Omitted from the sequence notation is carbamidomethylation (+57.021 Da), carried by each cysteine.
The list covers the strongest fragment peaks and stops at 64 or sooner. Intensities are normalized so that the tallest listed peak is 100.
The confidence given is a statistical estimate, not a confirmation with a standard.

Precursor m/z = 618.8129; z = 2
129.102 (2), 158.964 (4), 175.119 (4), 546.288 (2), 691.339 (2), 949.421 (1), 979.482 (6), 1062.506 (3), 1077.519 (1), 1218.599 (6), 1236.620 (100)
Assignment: KEAPKDEIER with a sodium ion in place of a proton (+21.982 Da); the site is not settled
Match probability: 40%
Measured neutral mass: 1235.611 Da
Fragment ions:
129.102 2 unassigned
158.964 4 unassigned
175.119 4 y1
546.288 2 y4
691.339 2 b6
949.421 1 unassigned
979.482 6 unassigned
1062.506 3 b9
1077.519 1 unassigned
1218.599 6 unassigned
1236.620 100 precursor

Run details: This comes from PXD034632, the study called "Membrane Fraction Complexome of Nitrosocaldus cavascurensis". The sample originates from Candidatus Nitrosocaldus cavascurensis. The sample: material: cell membrane fraction; medium: freshwater medium with 1 mM ammonium chloride and 1 mM pyruvate; setting: bioreactor batch culture at 68 °C, pH 7.0; extract: n-dodecyl-beta-D-maltoside solubilized membrane proteins, blue-native PAGE gel bands. The enzyme used for digestion was trypsin. The peptides were measured on Q Exactive HF. Peaks come from MaxQuant's processed lists, in which most multiply charged fragments are given as 1+.